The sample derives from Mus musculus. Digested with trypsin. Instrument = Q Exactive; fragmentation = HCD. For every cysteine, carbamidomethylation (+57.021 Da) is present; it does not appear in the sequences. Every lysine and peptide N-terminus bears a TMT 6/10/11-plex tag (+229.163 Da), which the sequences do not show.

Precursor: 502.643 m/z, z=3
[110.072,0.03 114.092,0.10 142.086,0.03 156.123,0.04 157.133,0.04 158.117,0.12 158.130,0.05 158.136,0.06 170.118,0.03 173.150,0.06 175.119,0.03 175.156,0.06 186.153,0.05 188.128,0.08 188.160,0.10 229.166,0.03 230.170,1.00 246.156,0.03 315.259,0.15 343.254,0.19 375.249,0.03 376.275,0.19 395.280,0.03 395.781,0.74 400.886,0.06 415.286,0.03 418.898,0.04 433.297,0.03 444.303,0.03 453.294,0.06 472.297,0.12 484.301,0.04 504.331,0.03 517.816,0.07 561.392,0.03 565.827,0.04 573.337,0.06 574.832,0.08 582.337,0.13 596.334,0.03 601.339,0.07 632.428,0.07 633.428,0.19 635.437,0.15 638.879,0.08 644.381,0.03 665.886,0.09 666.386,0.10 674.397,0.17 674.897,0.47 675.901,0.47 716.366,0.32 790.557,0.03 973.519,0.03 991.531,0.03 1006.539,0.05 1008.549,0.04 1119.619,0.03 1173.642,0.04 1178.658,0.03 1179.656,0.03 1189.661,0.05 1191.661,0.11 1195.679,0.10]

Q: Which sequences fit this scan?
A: IEEDGKK (0.95)

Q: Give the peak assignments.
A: intact tag (230.170), a1 (315.259), b1 (343.254), y1 (376.275), y3++ (395.781), a2 (444.303), y4++ (453.294), b2 (472.297), y5++ (517.816), b6++ (565.827), y6++ (582.337), b3 (601.339), b4 (716.366), y3 (790.557)

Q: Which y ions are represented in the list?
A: y1, y3, y4, y5 and y6.

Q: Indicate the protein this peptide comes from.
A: Eukaryotic translation initiation factor 3 subunit G (Eif3g, Q9Z1D1), residues 72 to 78.

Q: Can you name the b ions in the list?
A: b1, b2, b3, b4 and b6.

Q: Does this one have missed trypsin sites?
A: 1, after K6.